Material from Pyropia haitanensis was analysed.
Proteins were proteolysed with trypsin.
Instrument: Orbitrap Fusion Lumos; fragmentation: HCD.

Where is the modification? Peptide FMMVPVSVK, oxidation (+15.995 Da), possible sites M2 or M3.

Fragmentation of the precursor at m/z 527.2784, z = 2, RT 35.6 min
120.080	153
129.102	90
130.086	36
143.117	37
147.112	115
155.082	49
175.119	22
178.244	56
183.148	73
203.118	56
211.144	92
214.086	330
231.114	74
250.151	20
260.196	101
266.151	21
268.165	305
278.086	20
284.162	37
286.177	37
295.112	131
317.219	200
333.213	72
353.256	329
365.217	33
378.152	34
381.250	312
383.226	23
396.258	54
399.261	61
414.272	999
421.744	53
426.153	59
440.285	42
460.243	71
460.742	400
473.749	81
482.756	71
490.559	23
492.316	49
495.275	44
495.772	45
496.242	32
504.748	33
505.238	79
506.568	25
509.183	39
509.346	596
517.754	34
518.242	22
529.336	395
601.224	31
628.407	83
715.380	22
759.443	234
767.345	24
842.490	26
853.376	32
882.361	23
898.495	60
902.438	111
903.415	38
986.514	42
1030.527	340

The modified residue is M2: FM(ox)MVPVSVK. The evidence from b2+ at 295.112 and y7+ at 759.443 fits M2 and not M3.

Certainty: near certain
Explained peaks: 120.080 immonium F, 129.102 y1-H2O+, 130.086 y1-NH3+, 147.112 y1+, 231.114 b2-CH4SO+, 266.151 internal-PVS-H2O, 268.165 internal-VSV-H2O, 284.162 internal-PVS, 286.177 internal-VSV, 295.112 b2+, 333.213 y3+, 378.152 internal-M(ox)MV, 383.226 internal-VPVS, 414.272 y4-H2O+, 426.153 b3+, 529.336 y5+, 628.407 y6+, 759.443 y7+